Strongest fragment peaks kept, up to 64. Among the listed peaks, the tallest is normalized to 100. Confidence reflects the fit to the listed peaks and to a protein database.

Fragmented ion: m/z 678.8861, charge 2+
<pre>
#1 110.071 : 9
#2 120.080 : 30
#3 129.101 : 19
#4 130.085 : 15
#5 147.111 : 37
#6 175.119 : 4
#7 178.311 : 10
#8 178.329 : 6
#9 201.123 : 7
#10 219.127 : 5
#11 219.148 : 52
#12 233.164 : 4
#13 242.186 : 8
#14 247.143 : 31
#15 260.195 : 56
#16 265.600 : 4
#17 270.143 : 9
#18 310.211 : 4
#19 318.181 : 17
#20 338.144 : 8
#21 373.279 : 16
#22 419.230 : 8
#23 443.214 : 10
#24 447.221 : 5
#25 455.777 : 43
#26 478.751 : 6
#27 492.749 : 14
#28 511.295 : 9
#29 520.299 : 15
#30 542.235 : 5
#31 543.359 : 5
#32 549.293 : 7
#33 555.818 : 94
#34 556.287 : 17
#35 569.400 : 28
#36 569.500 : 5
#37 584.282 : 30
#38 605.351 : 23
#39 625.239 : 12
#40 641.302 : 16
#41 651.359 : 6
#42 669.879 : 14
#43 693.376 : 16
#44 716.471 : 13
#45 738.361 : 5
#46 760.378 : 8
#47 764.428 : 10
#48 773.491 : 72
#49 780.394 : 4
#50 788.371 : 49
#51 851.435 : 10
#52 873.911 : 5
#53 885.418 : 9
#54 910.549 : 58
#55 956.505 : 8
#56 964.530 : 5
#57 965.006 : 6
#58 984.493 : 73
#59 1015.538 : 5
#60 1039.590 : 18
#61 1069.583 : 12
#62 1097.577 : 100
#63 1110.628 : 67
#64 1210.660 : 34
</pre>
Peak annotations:
147.11 y1
260.20 y2
373.28 y3
569.40 y5
716.47 y6
773.49 y7
910.55 y8
455.78 y8²⁺
1039.59 y9
520.30 y9²⁺
1110.63 y10
555.82 y10²⁺
605.35 y11²⁺
247.14 b2
318.18 b3
447.22 b4
584.28 b5
641.30 b6
788.37 b7
885.42 b8
443.21 b8²⁺
984.49 b9
492.75 b9²⁺
1097.58 b10
549.29 b10²⁺
1210.66 b11
129.10 y1-H2O
130.09 y1-NH3
242.19 y2-H2O
511.30 y9-H2O²⁺
219.15 a2
419.23 a4
556.29 a5
760.38 a7
1069.58 a10
669.88 parent-H2O²⁺
310.21 internal-PVI
338.14 internal-AEH
110.07 immonium H
120.08 immonium F
Matches:
1. FVAEHGFPVIIK	99%
PTMs: none
Calculated mass: 1355.7602 Da
Matched intensity: 88%
Precursor neutral mass: 1355.758 Da
Specificity: one end was not made by the enzyme
Order taken from the database: none

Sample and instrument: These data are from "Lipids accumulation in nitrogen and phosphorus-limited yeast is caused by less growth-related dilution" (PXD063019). Species in the dataset: Yarrowia lipolytica and Rhodotorula toruloides. Sample details: strain: IFO0880; material: cells; method: label-free data-dependent acquisition, Orbitrap Fusion Lumos. Peptides were produced with trypsin as the protease. Fragmentation was carried out by HCD.